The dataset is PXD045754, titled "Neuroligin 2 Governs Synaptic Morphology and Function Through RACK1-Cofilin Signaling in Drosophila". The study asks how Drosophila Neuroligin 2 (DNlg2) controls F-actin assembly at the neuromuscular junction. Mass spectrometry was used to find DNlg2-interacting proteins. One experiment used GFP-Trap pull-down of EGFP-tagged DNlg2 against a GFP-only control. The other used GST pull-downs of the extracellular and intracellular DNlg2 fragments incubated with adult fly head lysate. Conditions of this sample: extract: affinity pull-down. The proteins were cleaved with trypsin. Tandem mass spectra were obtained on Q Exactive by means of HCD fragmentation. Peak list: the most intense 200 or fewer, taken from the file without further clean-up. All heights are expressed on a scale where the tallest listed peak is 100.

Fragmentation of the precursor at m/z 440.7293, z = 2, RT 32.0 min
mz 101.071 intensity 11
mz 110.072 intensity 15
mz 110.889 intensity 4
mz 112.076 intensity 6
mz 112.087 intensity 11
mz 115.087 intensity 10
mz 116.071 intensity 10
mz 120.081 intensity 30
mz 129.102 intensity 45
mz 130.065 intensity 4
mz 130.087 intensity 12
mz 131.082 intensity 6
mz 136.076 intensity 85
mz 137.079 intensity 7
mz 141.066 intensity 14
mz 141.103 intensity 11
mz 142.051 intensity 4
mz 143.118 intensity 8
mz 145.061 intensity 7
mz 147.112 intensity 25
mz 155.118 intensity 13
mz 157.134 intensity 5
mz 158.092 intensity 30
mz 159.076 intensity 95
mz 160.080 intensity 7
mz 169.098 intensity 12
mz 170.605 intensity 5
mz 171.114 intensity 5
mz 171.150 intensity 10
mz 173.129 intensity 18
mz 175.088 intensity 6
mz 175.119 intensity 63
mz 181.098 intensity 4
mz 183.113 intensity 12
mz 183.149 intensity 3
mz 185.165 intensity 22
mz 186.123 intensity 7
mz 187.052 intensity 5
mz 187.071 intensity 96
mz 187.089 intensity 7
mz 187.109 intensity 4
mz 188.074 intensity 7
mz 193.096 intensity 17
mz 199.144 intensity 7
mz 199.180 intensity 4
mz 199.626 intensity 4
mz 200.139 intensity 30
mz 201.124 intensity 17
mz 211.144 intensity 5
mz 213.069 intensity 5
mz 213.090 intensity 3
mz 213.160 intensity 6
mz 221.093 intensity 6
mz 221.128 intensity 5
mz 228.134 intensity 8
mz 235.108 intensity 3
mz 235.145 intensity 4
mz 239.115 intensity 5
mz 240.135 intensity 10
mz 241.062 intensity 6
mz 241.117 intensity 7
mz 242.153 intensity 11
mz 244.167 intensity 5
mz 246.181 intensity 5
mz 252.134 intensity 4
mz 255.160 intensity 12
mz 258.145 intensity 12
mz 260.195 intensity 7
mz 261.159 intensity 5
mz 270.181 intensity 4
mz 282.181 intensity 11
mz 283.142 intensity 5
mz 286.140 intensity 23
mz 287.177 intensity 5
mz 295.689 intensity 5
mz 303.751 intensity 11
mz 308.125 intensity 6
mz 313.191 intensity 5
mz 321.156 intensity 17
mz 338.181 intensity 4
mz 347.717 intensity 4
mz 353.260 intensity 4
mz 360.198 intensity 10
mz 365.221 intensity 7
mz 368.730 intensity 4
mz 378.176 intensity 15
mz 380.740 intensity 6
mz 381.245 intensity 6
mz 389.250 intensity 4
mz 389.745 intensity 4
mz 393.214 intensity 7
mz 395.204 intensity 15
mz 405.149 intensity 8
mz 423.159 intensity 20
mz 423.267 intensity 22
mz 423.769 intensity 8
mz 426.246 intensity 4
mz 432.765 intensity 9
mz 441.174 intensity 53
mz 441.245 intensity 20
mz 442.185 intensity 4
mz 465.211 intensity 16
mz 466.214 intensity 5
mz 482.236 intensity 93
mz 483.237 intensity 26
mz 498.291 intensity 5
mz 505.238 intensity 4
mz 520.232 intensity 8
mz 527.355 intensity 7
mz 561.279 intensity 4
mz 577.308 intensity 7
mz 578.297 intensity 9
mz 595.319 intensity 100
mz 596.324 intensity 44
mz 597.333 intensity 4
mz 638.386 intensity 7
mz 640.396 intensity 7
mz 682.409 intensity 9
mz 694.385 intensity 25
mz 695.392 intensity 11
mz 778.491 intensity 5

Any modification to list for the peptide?
No modifications to list.

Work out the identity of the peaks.
595.319 (y5) | 187.071 (b2) | 159.076 (a2) | 482.236 (y4) | 136.076 (Imm-Y) | 175.119 (y1) | 596.324 (y5 13C) | 158.092 (y1-NH3) | 483.237 (y4 13C) | 694.385 (y6) | 286.140 (b3) | 185.165 (int. VL-CO) | 173.129 (int. LS-CO) | 193.096 (int. GY-CO) | 201.124 (int. LS) | 321.156 (y2-NH3) | 465.211 (y4-NH3) | 378.176 (y3-NH3) | 395.204 (y3) | 183.113 (int. LS-H2O) | 258.145 (a3) | 112.087 (Imm-R-NH3) | 695.392 (y6 13C) | 578.297 (y5-NH3) | 143.118 (int. AV-CO) | 577.308 (y5-H2O) | 145.061 (int. SG) | 137.079 (Imm-Y 13C) | 160.080 (a2 13C) | 188.074 (b2 13C) | 221.093 (int. GY) | 213.160 (int. VL) | 308.125 (int. SGY) | 466.214 (y4-NH3 13C) | 171.114 (int. AV) | 338.181 (y2)

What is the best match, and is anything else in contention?
1. DAVLSGYR [confident]

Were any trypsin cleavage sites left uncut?
Zero missed sites.